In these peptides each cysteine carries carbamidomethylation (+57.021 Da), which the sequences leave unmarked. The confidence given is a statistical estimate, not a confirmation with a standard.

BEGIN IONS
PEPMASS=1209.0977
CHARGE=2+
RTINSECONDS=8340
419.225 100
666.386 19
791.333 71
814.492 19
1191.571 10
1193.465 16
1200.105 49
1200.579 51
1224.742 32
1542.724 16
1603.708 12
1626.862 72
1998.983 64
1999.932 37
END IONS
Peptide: GTTVSIRVPTLVNCQPCDGSGAK, 60%
Observed mass: 2416.181 Da
Matched peaks: 419.225 (y5); 1626.862 (b15); 791.333 (y8); 1998.983 (b18); 1200.579 (p-NH3(2+)); 1200.105 (p-H2O(2+)); 1224.742 (b12); 814.492 (b8); 1193.465 (y11); 1603.708 (y15)

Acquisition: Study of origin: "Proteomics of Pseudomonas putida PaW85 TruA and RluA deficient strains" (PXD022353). Source organism: Pseudomonas putida KT2440. Sample details: strain: PaW85 (KT2440 isogenic); material: whole cells; genotype: wild type; medium: M9 glucose + casamino acids; time: mid-log phase. Enzymatic digestion was performed using trypsin. The instrument used was LTQ Orbitrap XL.